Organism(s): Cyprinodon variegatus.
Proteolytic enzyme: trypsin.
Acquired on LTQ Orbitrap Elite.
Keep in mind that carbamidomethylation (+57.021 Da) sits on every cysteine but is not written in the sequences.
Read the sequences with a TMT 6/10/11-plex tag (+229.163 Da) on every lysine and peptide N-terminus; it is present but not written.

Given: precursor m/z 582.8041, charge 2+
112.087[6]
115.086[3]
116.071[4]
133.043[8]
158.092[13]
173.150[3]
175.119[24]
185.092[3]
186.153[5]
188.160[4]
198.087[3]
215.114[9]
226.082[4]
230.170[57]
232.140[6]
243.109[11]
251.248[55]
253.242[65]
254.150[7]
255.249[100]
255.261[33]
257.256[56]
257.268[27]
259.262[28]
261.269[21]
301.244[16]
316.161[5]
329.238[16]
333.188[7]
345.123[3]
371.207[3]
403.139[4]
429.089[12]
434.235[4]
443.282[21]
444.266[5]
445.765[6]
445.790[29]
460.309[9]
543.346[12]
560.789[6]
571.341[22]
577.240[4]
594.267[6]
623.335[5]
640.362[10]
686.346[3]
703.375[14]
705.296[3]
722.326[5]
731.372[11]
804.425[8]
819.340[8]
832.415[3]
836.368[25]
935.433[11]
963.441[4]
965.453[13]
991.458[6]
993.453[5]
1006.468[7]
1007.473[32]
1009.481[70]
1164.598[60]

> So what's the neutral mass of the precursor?
1163.594 Da, the result of (m/z minus 1.00728) times 2.

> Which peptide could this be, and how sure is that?
VNQCTTGR (firm, 99%)

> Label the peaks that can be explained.
1164.598 parent; 230.170 whole tag; 836.368 y7; 175.119 y1; 571.341 b3; 443.282 b2; 301.244 a1; 329.238 b1; 703.375 a4; 158.092 y1-NH3; 543.346 a3; 731.372 b4; 215.114 y2-NH3; 133.043 imm C(cam); 819.340 y7-NH3; 804.425 a5; 333.188 y3; 232.140 y2; 112.087 imm R-NH3; 594.267 y5; 722.326 y6; 316.161 y3-NH3; 403.139 internal NQC; 434.235 y4; 577.240 y5-NH3; 705.296 y6-NH3; 832.415 b5

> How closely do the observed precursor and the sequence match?
A theoretical m/z of 582.8033 puts the error at +1.4 ppm.

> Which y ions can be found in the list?
y1, y2, y3, y4, y5, y6 and y7.

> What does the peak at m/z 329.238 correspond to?
The ion at m/z 329.238 is b1, corresponding to the first residue (V), charge 1+.